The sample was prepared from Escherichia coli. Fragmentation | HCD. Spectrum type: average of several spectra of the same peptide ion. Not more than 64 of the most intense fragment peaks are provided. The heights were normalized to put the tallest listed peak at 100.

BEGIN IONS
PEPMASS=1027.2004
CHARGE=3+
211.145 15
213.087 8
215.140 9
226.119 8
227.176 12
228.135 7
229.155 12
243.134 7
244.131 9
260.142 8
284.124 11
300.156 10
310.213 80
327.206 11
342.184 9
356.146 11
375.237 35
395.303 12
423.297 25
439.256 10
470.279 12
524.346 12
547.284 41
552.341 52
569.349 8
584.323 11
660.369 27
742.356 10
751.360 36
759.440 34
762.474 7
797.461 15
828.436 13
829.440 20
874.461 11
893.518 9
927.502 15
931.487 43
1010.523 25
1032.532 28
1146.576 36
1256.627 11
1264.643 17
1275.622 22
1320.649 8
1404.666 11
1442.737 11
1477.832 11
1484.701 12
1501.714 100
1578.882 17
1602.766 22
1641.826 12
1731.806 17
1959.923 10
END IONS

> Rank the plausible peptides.
PVLLEPIMKVEVETPEENTGDVIGDLSR - 98%

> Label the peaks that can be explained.
int PI = 211.145, int LE-CO = 215.140, int LL = 227.176, int LE = 243.134, int MK = 260.142, b3+ = 310.213, int PIM = 342.184, int PEE = 356.146, y3+ = 375.237, a4+ = 395.303, b4+ = 423.297, int PIMK = 470.279, a5+ = 524.346, y5+ = 547.284, b5+ = 552.341, int PIMKV = 569.349, y6+ = 660.369, y14-H2O++ = 742.356, y14++ = 751.360, y7+ = 759.440, b7+ = 762.474, y8+ = 874.461, b8+ = 893.518, y9+ = 931.487, y10+ = 1032.532, y11+ = 1146.576, y23++ = 1264.643, y12+ = 1275.622, y24-NH3++ = 1320.649, y13+ = 1404.666, b13+ = 1477.832, y14-NH3+ = 1484.701, y14+ = 1501.714, b14+ = 1578.882, y15+ = 1602.766, y16+ = 1731.806, y18+ = 1959.923

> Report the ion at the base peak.
The ion at m/z 1501.714 is y14+, corresponding to the last 14 residues (PEENTGDVIGDLSR), charge 1+.

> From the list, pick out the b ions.
b3, b4, b5, b7, b8, b13 and b14.

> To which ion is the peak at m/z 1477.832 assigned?
m/z 1477.832 is assigned as b13+, that is, the first 13 residues (PVLLEPIMKVEVE), charge 1+.

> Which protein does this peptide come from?
Elongation factor G (fusA, P0A6M8), residues 610 to 637.